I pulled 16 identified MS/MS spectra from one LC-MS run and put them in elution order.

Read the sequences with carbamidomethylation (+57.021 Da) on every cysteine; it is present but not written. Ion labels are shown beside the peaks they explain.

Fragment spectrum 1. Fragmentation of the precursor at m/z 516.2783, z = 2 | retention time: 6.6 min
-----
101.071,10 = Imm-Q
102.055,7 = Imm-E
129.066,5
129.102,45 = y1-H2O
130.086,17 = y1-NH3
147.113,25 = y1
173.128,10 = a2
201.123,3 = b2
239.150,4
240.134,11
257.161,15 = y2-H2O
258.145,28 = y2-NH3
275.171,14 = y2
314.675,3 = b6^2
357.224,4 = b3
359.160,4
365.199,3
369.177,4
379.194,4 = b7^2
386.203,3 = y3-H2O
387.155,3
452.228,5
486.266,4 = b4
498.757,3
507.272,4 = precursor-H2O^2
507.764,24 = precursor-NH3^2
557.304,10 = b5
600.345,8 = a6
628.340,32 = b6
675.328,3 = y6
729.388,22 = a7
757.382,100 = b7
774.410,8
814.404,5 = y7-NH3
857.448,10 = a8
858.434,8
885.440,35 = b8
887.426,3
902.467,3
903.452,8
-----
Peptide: SLREAAEQK
Confidence in the match: near certain
Next best: none close

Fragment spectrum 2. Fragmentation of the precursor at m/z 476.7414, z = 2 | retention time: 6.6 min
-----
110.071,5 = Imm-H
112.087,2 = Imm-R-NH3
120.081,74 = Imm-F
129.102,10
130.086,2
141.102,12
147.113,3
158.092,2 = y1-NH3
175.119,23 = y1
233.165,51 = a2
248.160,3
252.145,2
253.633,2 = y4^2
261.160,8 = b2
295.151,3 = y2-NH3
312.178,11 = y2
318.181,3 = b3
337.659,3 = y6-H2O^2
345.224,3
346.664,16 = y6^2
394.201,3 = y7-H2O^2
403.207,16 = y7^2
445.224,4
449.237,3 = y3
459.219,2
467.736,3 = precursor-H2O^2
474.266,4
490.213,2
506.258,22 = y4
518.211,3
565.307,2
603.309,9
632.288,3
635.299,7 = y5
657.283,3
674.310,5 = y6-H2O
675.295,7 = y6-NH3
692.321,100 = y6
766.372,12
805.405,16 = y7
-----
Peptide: FLGEGHHR
Confidence in the match: near certain
Next best: none close

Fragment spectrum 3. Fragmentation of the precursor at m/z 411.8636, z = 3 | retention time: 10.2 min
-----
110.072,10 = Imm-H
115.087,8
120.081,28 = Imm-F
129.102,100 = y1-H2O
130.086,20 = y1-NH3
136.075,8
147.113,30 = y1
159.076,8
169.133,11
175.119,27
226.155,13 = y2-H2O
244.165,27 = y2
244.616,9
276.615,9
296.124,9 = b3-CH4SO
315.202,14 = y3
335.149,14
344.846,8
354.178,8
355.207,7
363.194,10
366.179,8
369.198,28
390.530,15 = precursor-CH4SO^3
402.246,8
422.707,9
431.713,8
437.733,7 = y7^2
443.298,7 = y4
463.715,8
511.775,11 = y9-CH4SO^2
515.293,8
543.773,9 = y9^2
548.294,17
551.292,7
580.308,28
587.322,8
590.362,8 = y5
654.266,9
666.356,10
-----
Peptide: M[+15.9949]PDM[+15.9949]HFKAPK
Confidence in the match: near certain
Next best: none close

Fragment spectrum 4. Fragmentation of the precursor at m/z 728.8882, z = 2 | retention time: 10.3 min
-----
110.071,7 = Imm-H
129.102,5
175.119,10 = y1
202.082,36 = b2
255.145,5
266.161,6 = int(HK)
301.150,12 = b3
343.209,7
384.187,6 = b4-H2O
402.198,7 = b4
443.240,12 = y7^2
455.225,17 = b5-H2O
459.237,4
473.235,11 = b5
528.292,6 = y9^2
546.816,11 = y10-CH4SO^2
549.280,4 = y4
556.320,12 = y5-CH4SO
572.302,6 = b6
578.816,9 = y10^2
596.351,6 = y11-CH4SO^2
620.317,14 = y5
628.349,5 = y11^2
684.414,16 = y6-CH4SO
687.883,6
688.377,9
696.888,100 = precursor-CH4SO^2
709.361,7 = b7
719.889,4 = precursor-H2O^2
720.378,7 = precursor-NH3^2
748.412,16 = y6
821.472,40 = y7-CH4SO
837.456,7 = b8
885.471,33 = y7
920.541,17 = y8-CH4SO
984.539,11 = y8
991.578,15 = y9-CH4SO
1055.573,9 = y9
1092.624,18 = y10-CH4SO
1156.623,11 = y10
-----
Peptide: SNVTAVHKANIM[+15.9949]R
Confidence in the match: near certain
Next best: none close

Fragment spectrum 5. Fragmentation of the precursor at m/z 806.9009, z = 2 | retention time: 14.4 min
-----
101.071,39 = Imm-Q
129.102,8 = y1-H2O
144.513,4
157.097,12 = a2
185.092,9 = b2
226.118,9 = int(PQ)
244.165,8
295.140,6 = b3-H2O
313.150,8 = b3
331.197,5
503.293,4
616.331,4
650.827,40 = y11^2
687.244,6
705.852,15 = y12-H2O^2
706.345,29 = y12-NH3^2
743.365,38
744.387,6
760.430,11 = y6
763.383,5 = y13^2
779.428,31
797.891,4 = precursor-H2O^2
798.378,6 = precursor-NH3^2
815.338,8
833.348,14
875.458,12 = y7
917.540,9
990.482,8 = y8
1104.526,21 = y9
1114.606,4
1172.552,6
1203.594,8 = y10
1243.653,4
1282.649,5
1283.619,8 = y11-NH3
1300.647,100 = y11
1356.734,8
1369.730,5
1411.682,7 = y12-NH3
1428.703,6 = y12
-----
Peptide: SPQPVNDDNIRETK
Confidence in the match: near certain
Next best: none close

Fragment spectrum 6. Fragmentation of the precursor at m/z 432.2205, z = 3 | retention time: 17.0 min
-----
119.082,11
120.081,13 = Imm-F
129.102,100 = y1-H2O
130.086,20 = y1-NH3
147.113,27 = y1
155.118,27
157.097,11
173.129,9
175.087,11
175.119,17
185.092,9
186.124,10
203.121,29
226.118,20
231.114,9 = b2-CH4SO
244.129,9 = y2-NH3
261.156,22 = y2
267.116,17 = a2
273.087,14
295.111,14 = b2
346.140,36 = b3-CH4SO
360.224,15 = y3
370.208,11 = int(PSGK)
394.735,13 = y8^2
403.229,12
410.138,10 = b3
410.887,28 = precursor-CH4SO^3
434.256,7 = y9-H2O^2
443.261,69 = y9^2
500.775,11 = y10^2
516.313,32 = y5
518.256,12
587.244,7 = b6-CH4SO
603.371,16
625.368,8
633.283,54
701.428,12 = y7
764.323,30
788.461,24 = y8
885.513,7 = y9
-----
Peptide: M[+15.9949]FDPSGKGVVNK
Confidence in the match: near certain
Next best: none close

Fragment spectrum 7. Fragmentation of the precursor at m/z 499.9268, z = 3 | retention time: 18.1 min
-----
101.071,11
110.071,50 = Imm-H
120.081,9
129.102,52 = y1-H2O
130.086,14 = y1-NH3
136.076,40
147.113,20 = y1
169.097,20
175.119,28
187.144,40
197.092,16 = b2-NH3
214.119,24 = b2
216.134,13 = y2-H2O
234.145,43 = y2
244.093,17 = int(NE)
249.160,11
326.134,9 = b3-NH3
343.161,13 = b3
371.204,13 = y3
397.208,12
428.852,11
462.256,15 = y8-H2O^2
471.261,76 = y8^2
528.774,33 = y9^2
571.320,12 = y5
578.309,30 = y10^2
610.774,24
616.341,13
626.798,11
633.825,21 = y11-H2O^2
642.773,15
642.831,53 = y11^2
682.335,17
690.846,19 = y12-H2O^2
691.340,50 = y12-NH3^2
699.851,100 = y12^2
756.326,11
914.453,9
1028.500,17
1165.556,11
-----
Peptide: VNEVDVRDVTHSK
Confidence in the match: near certain
Next best: none close

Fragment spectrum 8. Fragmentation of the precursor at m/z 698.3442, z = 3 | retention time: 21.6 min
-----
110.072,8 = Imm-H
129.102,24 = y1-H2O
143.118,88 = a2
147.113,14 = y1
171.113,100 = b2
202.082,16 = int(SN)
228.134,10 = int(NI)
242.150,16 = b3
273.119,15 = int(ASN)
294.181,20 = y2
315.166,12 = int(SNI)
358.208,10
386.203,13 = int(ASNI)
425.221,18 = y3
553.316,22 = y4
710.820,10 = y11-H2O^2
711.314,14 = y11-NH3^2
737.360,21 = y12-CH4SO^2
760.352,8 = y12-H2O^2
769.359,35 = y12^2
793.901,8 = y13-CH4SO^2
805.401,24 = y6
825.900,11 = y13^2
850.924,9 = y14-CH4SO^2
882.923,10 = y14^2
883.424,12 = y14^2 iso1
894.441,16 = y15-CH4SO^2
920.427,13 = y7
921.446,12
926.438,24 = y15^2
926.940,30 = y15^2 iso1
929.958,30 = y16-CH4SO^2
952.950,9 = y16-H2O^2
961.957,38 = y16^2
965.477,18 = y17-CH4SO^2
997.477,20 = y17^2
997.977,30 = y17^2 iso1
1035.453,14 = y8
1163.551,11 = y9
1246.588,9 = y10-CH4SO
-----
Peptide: VAASNIVQM[+15.9949]KDDHDKMFK
Confidence in the match: near certain
Next best: none close

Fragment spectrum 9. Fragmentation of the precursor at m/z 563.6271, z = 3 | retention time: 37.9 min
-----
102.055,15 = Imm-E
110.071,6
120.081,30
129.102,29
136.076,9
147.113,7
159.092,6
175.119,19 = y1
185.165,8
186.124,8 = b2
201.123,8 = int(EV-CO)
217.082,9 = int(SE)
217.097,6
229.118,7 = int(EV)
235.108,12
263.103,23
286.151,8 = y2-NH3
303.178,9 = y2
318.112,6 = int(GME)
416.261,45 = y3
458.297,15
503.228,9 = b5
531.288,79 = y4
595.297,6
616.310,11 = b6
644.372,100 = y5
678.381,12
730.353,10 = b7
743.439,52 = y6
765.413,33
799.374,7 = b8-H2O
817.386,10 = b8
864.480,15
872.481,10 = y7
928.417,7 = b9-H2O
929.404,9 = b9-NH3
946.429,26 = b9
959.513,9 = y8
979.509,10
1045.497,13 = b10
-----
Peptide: GKGMELNSEVLDIQR
Confidence in the match: near certain
Next best: none close
Probably mixed in: FDVSGYPTIK, charge 2, m/z 563.79; its peaks: 147.113 is y1 | 263.103 is b2 | 458.297 is y4 | 678.381 is y6 | 765.413 is y7 | 864.480 is y8 | 979.509 is y9

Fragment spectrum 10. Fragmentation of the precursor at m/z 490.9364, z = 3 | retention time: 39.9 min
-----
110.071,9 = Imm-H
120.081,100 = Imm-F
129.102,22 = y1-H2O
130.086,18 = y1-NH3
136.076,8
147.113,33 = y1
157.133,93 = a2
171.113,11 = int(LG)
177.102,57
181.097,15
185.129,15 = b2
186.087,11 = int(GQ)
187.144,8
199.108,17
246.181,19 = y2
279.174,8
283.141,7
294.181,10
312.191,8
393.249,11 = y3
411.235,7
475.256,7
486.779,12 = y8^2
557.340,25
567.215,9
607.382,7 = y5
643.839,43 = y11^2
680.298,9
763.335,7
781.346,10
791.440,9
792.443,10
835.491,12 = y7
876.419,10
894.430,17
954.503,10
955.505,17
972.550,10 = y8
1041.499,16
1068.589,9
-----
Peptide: ALGQEHDITLFVK
Confidence in the match: near certain
Next best: none close

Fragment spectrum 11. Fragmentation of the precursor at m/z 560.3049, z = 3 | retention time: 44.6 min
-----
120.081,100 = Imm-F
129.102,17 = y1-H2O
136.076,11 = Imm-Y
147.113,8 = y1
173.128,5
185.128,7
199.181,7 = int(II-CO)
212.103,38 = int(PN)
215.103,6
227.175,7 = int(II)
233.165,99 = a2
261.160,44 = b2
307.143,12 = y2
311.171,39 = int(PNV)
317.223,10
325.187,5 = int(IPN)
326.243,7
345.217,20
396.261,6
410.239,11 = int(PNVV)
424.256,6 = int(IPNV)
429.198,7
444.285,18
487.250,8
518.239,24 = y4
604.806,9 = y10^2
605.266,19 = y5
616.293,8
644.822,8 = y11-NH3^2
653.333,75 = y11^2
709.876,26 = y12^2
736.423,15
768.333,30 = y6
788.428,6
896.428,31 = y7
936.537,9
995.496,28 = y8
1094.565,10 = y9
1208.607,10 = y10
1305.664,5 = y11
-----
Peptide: FIIPNVVKYSPNCK
Confidence in the match: near certain
Next best: none close

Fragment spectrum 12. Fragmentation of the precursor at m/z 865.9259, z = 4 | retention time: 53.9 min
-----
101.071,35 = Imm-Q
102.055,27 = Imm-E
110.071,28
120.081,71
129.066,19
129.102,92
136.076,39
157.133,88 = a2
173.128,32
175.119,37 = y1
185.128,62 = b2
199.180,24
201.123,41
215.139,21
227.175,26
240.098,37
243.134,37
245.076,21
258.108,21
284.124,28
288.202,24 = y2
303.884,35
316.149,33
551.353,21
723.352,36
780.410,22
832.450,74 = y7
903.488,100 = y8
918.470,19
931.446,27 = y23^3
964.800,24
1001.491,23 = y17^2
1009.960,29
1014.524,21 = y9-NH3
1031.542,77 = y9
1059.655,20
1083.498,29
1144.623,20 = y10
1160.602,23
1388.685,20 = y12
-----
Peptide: ALEQQVEEM[+15.9949]RTQLEELEDELQATEDAKLR
Confidence in the match: very likely
Next best: none close

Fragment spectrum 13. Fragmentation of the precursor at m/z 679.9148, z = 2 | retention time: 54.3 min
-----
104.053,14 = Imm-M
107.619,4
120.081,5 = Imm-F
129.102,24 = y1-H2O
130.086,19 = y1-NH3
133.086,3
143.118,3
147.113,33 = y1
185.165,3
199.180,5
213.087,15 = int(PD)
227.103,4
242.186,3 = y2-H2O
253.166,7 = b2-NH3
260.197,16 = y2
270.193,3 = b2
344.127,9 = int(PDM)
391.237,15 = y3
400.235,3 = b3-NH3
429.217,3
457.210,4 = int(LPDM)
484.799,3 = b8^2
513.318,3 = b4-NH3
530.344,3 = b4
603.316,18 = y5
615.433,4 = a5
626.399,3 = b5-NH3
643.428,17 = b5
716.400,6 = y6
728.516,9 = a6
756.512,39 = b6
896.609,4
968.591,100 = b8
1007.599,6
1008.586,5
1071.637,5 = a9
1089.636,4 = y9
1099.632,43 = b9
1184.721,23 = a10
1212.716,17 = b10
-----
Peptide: IRFLILPDMLK
Confidence in the match: near certain
Next best: none close

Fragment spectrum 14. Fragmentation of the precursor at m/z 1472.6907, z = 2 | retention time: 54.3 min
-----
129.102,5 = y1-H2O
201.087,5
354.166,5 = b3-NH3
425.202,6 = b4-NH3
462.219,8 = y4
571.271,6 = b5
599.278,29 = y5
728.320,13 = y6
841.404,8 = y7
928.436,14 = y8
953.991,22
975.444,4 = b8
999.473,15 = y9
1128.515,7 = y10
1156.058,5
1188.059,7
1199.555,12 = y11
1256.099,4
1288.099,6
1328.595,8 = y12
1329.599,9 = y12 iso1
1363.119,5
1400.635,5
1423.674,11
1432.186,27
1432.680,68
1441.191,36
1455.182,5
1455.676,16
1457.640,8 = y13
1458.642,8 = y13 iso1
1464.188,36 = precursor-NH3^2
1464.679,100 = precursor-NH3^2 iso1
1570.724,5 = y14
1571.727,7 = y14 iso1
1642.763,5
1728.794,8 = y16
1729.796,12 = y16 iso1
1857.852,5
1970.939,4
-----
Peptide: QLEAEKM[+15.9949]ELQSALEEAEASLEHEEGK
Confidence in the match: near certain
Next best: none close

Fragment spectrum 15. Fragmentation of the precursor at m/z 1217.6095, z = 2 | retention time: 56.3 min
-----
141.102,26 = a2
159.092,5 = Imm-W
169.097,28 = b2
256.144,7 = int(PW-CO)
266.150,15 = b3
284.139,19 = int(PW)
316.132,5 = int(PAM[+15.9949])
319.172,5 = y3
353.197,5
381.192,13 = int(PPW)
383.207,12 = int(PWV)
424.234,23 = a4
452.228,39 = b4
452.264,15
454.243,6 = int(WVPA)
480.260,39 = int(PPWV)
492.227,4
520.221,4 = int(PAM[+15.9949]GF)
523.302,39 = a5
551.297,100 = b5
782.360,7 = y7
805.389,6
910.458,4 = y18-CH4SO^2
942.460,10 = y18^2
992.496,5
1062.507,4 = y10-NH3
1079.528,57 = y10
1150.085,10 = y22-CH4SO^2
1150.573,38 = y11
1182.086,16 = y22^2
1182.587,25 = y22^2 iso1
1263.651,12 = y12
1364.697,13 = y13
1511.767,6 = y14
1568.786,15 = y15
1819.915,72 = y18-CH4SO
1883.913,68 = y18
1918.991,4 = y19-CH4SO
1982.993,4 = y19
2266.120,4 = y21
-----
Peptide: APPWVPAM[+15.9949]GFTLAPSLGCFVGSR
Confidence in the match: near certain
Next best: none close

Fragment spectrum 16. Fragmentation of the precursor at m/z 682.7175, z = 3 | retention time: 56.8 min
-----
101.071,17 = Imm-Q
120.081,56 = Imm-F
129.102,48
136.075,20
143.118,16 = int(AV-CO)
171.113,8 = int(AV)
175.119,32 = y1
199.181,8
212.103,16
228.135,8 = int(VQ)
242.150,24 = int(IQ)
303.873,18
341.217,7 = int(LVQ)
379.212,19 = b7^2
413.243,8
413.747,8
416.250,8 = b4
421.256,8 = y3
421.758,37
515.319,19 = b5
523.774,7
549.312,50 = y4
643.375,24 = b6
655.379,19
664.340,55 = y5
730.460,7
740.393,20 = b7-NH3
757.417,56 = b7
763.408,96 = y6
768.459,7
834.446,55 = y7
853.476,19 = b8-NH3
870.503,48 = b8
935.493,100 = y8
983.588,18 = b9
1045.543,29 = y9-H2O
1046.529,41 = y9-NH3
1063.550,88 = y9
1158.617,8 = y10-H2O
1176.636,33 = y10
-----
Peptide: SSKLVQNIIQTAVDQFVR
Confidence in the match: near certain
Next best: none close

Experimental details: Sample organism: Homo sapiens. Experimental condition: material: right atrium biopsy; clinical group: mitral valve regurgitation; fraction: 7. enzyme=trypsin. Instrument: Q Exactive, HCD.